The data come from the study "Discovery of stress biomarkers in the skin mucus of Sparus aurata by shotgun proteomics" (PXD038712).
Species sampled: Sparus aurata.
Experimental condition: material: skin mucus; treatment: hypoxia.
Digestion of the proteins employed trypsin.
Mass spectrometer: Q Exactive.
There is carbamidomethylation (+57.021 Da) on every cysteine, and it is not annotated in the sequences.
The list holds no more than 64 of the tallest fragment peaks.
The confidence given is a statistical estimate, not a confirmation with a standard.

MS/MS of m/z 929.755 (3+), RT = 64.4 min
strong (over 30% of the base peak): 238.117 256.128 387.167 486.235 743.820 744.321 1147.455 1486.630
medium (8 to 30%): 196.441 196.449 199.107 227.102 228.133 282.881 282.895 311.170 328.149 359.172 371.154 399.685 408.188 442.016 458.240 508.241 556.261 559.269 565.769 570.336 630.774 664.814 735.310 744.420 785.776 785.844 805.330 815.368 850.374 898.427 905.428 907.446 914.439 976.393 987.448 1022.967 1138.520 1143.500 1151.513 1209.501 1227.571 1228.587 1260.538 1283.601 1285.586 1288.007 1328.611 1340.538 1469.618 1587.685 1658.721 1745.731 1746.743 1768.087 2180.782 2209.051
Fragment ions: y4 508.24; y6 +HC 805.33; y8 +GN 976.39; y10 +GN 1147.46; y11 +L 1260.54; y11++ 630.77; y13 +PE 1486.63; y13++ 743.82; y14 +T 1587.69; y15 +A 1658.72; y22++ 1151.51; b3 +PSA 256.13; b4 +M 387.17; b5 +V 486.24; b9 815.37; b10 +V 914.44; y13-NH3 1469.62; y13-NH3++ 735.31; b3-H2O 238.12; b14-H2O 1283.60; a3 228.13; a4 359.17; a5 458.24; int(TP) 199.11; int(PE) 227.10; int(TPE) 328.15; y13++ isotope 744.32
ID: PSAMVGNSAVQSATPELGNGNHCETMK
How sure: 0.99
Modified residues: only the fixed ones
Theoretical neutral mass: 2786.2422 Da
Explained intensity: 60%
Backbone bonds with an ion: 13 of 26
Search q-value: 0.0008
Taxon: Sparus aurata
Precursor neutral mass: 2786.243 Da
Cleavage: one end was not made by the enzyme